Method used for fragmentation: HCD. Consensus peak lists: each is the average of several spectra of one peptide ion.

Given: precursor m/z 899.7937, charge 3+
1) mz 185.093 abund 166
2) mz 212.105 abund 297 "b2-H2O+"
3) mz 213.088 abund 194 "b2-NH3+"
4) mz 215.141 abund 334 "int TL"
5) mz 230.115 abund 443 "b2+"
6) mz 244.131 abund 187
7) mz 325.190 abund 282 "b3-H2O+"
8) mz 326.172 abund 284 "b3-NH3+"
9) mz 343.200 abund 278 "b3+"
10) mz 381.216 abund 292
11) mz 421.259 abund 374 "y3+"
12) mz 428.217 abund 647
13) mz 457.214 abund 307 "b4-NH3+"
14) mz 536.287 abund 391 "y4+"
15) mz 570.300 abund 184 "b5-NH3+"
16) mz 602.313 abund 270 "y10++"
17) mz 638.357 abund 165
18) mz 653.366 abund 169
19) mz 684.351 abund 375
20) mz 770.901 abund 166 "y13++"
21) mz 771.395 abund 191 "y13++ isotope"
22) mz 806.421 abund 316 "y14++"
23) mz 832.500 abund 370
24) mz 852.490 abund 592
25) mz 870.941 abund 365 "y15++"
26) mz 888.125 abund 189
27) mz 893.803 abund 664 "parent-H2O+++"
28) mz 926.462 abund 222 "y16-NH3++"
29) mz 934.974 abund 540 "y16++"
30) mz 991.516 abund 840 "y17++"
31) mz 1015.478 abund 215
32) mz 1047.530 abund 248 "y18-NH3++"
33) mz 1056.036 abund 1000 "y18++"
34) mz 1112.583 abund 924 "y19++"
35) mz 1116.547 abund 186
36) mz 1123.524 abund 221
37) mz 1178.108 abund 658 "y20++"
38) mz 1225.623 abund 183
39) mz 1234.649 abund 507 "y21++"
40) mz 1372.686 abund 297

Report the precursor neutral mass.
A neutral mass of 2696.359 Da follows from (m/z − 1.00728) × 3.

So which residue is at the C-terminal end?
Arginine, i.e. R.

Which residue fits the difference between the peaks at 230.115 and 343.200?
The difference is 113.085, which corresponds to leucine or isoleucine (L/I), residue mass 113.084.

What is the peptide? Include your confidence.
1. QTLMLELQEASHLPERLGDDFVR, probability 0.99

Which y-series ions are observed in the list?
y3, y4, y10, y13, y14, y15, y16, y17, y18, y19, y20 and y21.

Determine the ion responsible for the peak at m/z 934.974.
That peak, m/z 934.974, is y16++: the last 16 residues (QEASHLPERLGDDFVR), charge 2+.